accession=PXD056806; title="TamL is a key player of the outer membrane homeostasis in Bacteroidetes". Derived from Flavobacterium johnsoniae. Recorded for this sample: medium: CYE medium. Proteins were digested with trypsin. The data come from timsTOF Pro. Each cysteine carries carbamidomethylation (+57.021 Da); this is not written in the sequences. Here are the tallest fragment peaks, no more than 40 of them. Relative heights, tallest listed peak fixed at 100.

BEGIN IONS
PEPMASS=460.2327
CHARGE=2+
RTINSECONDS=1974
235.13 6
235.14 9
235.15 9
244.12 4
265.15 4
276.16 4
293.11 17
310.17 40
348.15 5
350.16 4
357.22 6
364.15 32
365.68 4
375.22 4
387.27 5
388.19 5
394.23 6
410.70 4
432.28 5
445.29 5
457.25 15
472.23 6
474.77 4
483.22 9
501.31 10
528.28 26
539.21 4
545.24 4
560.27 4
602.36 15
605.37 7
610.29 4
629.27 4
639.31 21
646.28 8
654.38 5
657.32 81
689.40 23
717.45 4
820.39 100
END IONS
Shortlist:
- VYEAFYK - 99%
Modifications: none; Molecular formula: C46H62N8O12; Monoisotopic mass: 918.4487 Da; Intensity explained: 67%; Backbone bonds with an ion: 5 of 6; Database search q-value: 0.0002; Protein: Regulator of protease activity HflC, stomatin/prohibitin superfamily (SAMN05444388_108186, A0A1M5RKL2); Protein positions: 95-101; Taxon: Flavobacterium johnsoniae; Order taken from the database: Y6-K7
Labelled peaks: 235.15 (a2); 293.11 (YE internal); 310.17 (y2); 348.15 (EAF internal); 364.15 (YEA internal); 410.70 (y6^2); 457.25 (y3); 528.28 (y4); 610.29 (b5); 639.31 (y5-H2O); 657.32 (y5); 820.39 (y6)